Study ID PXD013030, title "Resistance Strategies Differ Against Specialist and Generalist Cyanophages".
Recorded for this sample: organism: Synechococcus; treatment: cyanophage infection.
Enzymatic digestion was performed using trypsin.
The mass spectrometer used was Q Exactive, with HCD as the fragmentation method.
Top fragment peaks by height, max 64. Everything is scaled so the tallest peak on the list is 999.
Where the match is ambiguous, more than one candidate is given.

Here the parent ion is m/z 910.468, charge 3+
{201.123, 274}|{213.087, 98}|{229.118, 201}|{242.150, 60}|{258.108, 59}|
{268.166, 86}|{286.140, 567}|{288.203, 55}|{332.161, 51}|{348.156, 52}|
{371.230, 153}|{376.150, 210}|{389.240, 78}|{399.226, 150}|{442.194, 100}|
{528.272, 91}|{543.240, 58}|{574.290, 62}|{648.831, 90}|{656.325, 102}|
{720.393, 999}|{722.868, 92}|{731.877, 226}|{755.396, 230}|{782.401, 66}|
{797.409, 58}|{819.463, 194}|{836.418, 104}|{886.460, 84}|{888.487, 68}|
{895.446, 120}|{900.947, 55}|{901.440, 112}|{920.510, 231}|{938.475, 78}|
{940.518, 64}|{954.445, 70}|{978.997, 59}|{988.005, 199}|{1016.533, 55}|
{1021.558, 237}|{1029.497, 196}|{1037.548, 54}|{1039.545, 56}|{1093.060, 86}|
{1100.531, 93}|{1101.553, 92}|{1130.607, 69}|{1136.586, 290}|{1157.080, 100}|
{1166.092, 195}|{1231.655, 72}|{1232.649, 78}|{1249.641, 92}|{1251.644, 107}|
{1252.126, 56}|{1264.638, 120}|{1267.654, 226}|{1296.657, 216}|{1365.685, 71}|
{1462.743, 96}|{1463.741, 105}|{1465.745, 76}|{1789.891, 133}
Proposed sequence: DLGIEQVK[Carbamidomethyl]PETPTQDTTVPAYLEK
Est. probability: 90%
Modified residues: carbamidomethylation on K8; Calculated monoisotopic mass: 2728.3807 Da; Backbone bonds with an ion: 17 of 23; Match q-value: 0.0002; Neutral mass: 2728.382 Da
Ions assigned:
201.123	a2
229.118	b2
258.108	int EQ
268.166	int VPA
286.140	b3
332.161	int PAY
371.230	y3-H2O
389.240	y3
399.226	b4
442.194	int PTQD
528.272	b5
543.240	int PTQDT
574.290	int PAYLE
656.325	b6
720.393	y6
722.868	y13-H2O^2+
731.877	y13^2+
755.396	b7
782.401	y14^2+
797.409	b14^2+
819.463	y7
895.446	y16^2+
920.510	y8
940.518	b8
978.997	y17-H2O^2+
988.005	y17^2+
1021.558	y9
1093.060	y19-NH3^2+
1136.586	y10
1157.080	y20-H2O^2+
1166.092	y20^2+
1249.641	b11-H2O
1264.638	y11
1267.654	b11
1365.685	y12
1462.743	y13
1463.741	y13 iso1
1465.745	b13
1789.891	y16